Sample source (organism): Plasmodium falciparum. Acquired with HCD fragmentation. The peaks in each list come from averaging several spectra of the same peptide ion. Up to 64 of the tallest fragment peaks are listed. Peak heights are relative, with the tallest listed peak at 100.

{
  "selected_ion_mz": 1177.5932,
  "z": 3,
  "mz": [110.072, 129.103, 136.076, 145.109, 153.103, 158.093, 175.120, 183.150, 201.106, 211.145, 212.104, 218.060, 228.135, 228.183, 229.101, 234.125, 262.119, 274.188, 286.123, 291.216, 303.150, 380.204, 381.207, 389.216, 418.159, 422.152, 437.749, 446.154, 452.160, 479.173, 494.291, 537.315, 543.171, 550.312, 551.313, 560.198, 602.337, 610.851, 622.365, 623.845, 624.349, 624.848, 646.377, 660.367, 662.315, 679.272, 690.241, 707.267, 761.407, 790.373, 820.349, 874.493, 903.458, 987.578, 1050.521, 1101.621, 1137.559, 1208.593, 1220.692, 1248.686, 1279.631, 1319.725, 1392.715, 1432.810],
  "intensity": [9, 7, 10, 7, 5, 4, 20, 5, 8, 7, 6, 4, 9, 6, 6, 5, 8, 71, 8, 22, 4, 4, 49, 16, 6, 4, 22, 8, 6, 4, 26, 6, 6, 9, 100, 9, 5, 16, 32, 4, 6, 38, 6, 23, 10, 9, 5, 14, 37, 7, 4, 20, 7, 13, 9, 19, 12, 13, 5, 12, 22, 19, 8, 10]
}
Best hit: (+144.10)-DK(+144.10)NDILNFAIPMGC(+57.02)NFIAASFIQSADDVR (near certain, 99%)
Formula: C150[13C]6H244N40[15N]2O47S2; Monoisotopic mass: 3529.7577 Da; Backbone bonds with an ion: 19 of 28
Interpreted peaks:
mz,ion
145.109,intact tag
158.093,y1-17
175.120,y1
183.150,IP-28 internal
201.106,PM-28 internal
211.145,IP internal
218.060,GC(+57.02) internal
228.135,LN internal
229.101,PM internal
234.125,NF-28 internal
262.119,NF internal
274.188,y2
286.123,PMG internal
381.207,b4^2
389.216,y3
422.152,C(+57.02)NF internal
437.749,b5^2
446.154,PMGC(+57.02) internal
479.173,GC(+57.02)NF internal
494.291,b6^2
551.313,b7^2
560.198,PMGC(+57.02)N internal
624.848,b8^2
646.377,b3
660.367,b9^2
662.315,y6
707.267,PMGC(+57.02)NF internal
761.407,b4
790.373,y7
874.493,b5
903.458,y8
987.578,b6
1050.521,y9
1101.621,b7
1137.559,y10
1208.593,y11
1220.692,a8
1248.686,b8
1279.631,y12
1319.725,b9
1392.715,y13
1432.810,b10